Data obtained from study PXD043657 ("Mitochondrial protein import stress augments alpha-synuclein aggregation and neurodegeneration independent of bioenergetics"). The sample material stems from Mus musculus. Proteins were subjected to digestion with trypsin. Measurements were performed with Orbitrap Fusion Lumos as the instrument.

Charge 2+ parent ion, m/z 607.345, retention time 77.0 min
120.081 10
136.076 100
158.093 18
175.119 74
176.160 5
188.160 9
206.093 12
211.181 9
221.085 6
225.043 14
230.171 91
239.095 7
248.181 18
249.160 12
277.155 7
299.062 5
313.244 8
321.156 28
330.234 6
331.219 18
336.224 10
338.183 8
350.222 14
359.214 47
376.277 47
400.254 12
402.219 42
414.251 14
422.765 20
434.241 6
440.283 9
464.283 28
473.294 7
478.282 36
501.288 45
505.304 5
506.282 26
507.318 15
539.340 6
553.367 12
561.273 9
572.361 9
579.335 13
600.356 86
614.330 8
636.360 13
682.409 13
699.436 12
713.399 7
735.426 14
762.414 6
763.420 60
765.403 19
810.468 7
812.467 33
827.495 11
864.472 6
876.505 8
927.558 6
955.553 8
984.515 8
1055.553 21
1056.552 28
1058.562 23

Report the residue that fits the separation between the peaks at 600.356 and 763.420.
The spacing comes out at 163.064. That corresponds to tyrosine (Y), residue mass 163.063.

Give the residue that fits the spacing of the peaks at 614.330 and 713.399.
With a residue mass of 99.068, valine (V) matches the gap of 99.069.

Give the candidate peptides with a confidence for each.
{"(+229.16)-GDVVYIYR": "99%"}

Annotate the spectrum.
175.119 (y1) | 338.183 (y2) | 614.330 (y4) | 713.399 (y5) | 812.467 (y6) | 402.219 (b2) | 501.288 (b3) | 600.356 (b4) | 763.420 (b5) | 876.505 (b6) | 158.093 (y1-NH3) | 321.156 (y2-NH3) | 434.241 (y3-NH3) | 473.294 (a3) | 572.361 (a4) | 735.426 (a5) | 249.160 (internal-YI-CO) | 277.155 (internal-YI) | 136.076 (immonium Y) | 230.171 (whole tag)

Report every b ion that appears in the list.
b2, b3, b4, b5 and b6.

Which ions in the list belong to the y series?
y1, y2, y4, y5 and y6.

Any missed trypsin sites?
None were missed.